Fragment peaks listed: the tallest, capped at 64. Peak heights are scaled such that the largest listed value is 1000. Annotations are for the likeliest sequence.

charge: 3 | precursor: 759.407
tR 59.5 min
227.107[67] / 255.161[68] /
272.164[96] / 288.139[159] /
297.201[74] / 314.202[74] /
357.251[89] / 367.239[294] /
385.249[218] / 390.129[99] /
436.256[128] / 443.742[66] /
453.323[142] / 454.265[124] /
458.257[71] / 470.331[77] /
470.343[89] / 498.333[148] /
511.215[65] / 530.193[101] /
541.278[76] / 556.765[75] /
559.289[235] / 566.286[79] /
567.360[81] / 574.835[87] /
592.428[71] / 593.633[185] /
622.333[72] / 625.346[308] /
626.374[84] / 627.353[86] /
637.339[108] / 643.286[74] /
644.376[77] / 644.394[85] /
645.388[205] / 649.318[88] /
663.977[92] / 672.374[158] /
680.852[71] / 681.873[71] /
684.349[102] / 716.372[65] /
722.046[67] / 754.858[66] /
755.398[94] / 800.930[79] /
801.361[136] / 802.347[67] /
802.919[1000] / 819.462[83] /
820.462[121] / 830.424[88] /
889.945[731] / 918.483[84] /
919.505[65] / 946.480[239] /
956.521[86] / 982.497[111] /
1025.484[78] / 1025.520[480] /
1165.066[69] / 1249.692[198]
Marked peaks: 802.919 = y15(2+); 889.945 = y16(2+); 1025.520 = y19(2+); 625.346 = y12(2+); 367.239 = b4-18; 946.480 = y17(2+); 385.249 = b4; 645.388 = y6; 1249.692 = y12; 288.139 = internal LC(+71.04); 672.374 = b6; 498.333 = b5; 530.193 = internal C(+71.04)PEE; 357.251 = a4; 649.318 = internal PEEPPV; 956.521 = y9; 819.462 = y8; 644.376 = a6; 470.331 = a5; 314.202 = b3; 680.852 = y13-18(2+)
Peptide: LLSALC(+71.04)PEEPPVHSSAQIVSK - 90%
Elemental formula: C100H166N26O32S | Theoretical neutral mass: 2275.1882 Da | Share of listed intensity explained: 55% | Bonds covered: 9 of 20 | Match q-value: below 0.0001 | From protein: Translation initiation factor eIF2B subunit gamma (EIF2B3, Q9NR50) | Location: 329-349 | Taxon: Homo sapiens | Order not fixed by the main ion series: P7-E9, P10-V12, A16-K21

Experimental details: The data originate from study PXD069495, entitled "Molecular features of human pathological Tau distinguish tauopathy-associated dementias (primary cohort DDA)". Sample source (organism): Homo sapiens. The sample: material: cerebral cortex; clinical group: Alzheimer disease; extract: sarkosyl-insoluble fraction. Proteins were proteolysed with trypsin. These spectra were measured on timsTOF Pro.